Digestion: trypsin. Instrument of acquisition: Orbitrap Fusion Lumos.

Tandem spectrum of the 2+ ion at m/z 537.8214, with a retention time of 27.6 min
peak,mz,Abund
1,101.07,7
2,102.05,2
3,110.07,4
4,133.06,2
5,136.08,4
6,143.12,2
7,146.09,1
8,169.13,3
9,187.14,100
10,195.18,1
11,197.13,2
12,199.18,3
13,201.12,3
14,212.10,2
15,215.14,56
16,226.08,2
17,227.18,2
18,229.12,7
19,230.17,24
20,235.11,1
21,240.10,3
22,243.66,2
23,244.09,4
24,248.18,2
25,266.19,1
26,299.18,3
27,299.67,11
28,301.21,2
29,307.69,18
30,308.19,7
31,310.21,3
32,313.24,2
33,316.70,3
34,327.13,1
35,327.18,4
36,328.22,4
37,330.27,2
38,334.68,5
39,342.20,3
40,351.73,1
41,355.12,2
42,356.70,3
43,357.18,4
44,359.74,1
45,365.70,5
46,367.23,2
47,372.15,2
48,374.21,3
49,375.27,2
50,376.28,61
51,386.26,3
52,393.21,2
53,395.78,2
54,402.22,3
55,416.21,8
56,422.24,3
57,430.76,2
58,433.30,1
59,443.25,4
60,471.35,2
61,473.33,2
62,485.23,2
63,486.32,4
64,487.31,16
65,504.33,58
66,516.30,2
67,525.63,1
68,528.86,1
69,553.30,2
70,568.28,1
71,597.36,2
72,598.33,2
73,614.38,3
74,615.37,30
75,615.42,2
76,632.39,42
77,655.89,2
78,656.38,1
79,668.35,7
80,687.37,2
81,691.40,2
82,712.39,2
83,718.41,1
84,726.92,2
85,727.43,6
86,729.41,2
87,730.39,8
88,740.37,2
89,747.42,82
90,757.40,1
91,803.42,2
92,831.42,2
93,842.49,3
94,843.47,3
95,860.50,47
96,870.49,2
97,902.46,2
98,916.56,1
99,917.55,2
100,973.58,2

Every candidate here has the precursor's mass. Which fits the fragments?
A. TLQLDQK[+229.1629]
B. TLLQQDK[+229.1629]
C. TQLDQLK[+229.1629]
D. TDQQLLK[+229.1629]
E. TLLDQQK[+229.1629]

E, TLLDQQK[+229.1629].

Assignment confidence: secure, 99%
What each peak is:
101.07: imm Q
187.14: a2+
197.13: b2-H2O+
199.18: int LL-CO
201.12: int LD-CO
215.14: b2+
227.18: int LL
229.12: int LD
230.17: intact tag
244.09: int DQ
310.21: b3-H2O+
328.22: b3+
342.20: int LLD
357.18: int LDQ
365.70: y4-NH3++
372.15: int DQQ
374.21: y4++
376.28: y1+
422.24: y5-NH3++
430.76: y5++
443.25: b4+
485.23: int LDQQ
486.32: y2-H2O+
504.33: y2+
553.30: b5-H2O+
614.38: y3-H2O+
615.37: y3-NH3+
632.39: y3+
729.41: y4-H2O+
730.39: y4-NH3+
747.42: y4+
842.49: y5-H2O+
843.47: y5-NH3+
860.50: y5+
973.58: y6+